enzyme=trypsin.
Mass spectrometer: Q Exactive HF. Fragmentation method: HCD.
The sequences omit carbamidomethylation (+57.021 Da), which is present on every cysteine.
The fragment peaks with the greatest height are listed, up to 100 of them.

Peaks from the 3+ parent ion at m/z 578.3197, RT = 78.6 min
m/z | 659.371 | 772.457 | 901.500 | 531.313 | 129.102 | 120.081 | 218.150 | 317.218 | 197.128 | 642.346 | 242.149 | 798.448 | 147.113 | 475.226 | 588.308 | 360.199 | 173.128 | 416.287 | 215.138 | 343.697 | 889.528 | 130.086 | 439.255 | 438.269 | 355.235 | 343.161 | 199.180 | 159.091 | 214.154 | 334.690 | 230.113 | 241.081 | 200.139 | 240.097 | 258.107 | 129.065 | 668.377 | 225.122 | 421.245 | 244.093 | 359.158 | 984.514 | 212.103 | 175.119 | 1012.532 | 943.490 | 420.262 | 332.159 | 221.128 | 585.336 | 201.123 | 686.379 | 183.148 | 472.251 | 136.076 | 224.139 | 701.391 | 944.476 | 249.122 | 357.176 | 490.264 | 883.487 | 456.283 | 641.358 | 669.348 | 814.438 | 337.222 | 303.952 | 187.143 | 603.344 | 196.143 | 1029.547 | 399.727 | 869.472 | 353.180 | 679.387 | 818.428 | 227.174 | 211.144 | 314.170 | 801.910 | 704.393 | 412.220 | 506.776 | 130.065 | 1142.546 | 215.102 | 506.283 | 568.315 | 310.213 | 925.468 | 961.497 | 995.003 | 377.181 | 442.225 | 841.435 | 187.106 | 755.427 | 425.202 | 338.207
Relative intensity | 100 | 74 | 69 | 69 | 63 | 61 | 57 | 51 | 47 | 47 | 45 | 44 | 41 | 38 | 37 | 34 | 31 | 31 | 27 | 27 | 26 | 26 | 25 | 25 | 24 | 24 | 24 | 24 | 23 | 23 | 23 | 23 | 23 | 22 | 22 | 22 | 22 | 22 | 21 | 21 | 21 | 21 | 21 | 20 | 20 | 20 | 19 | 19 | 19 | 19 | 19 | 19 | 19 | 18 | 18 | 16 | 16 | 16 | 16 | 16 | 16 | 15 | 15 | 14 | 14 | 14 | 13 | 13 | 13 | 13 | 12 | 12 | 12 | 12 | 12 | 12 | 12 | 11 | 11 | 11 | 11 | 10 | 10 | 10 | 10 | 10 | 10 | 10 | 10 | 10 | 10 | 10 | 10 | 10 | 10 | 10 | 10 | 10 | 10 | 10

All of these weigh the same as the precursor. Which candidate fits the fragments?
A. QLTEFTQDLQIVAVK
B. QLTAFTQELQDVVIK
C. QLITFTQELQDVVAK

Answer: C

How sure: 99%
Peak assignments: 147.113 -> y1, 218.150 -> y2, 317.218 -> y3, 416.287 -> y4, 531.313 -> y5, 659.371 -> y6, 772.457 -> y7, 901.500 -> y8, 1029.547 -> y9, 242.149 -> b2, 355.235 -> b3, 456.283 -> b4, 603.344 -> b5, 704.393 -> b6, 961.497 -> b8, 129.102 -> y1-H2O, 130.086 -> y1-NH3, 200.139 -> y2-H2O, 201.123 -> y2-NH3, 641.358 -> y6-H2O, 642.346 -> y6-NH3, 755.427 -> y7-NH3, 883.487 -> y8-H2O, 1012.532 -> y9-NH3, 506.283 -> y9-H2O(2+), 506.776 -> y9-NH3(2+), 224.139 -> b2-H2O, 225.122 -> b2-NH3, 337.222 -> b3-H2O, 338.207 -> b3-NH3, 438.269 -> b4-H2O, 439.255 -> b4-NH3, 585.336 -> b5-H2O, 686.379 -> b6-H2O, 814.438 -> b7-H2O, 943.490 -> b8-H2O, 944.476 -> b8-NH3, 214.154 -> a2, 187.106 -> int DV-CO, 187.143 -> int IT-CO, 197.128 -> int IT-H2O, 199.180 -> int LI-CO, 212.103 -> int TQ-H2O, 215.102 -> int DV, 215.138 -> int IT, 221.128 -> int TF-CO, 227.174 -> int LI, 230.113 -> int TQ, 240.097 -> int QE-H2O, 244.093 -> int QD, 249.122 -> int TF, 258.107 -> int QE, 314.170 -> int DVV, 343.161 -> int QDV, 357.176 -> int LQD, 359.158 -> int TQE, 377.181 -> int FTQ, 120.081 -> F immonium